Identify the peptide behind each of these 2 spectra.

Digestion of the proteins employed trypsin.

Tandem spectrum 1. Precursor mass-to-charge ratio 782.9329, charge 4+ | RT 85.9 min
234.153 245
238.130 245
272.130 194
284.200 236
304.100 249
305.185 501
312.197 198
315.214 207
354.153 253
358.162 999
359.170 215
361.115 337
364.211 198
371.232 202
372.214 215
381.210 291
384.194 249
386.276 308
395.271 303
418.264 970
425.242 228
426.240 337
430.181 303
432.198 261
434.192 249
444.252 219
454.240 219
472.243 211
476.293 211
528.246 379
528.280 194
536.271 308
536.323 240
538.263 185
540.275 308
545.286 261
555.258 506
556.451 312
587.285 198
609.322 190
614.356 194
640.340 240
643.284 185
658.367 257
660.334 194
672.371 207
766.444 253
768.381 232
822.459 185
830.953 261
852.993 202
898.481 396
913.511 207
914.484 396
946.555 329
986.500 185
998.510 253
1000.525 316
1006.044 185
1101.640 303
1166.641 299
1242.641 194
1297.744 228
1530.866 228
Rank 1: ILGMGDVLSLIEDIESKVDRAQAEKLASK [fairly confident]
Theoretical neutral mass: 3127.6799 Da
Precursor error: +7.2 ppm
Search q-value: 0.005
Measured neutral mass: 3127.702 Da
Stretches of unproven order: I1-G3, M4-D6, V7-E15, S16-K17, V18-D19, R20-K25, A27-K29
Fragment ions:
305.19  y3 +ASK
418.26  y4 +L
1101.64  y10
658.37  y12++ +VD
1530.87  y14 +SK
284.20  b3 +ILG
587.29  b6 +MGD
1297.74  y12-H2O
1000.53  y18-NH3++
454.24  b5-H2O
898.48  b17-H2O++
358.16  int IED
361.12  int GMGD
371.23  int EKL

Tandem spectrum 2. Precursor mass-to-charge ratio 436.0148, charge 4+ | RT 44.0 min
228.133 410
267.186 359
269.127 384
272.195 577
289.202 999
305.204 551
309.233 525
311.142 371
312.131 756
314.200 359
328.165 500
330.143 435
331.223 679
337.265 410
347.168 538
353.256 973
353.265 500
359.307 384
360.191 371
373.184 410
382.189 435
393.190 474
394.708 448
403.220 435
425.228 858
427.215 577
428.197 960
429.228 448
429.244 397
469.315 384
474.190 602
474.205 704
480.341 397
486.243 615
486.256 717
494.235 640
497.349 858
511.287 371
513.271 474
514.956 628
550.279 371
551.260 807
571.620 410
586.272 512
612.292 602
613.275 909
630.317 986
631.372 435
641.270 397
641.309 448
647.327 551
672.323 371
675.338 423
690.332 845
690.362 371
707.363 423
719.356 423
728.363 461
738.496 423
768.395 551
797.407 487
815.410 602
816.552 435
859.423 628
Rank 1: GIVKVAAVKAPGFGDRR [fairly confident]
Theoretical neutral mass: 1740.0159 Da
Precursor error: +8.2 ppm
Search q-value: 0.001
Measured neutral mass: 1740.030 Da
Stretches of unproven order: G1-V5, A6-V8, K9-A10, G12-D15
Fragment ions:
331.22  y2 +RR
707.36  y6
497.35  b5
738.50  b8 +AAV
469.32  b10++ +KA
429.23  y3-NH3
486.24  y4-NH3
690.33  y6-NH3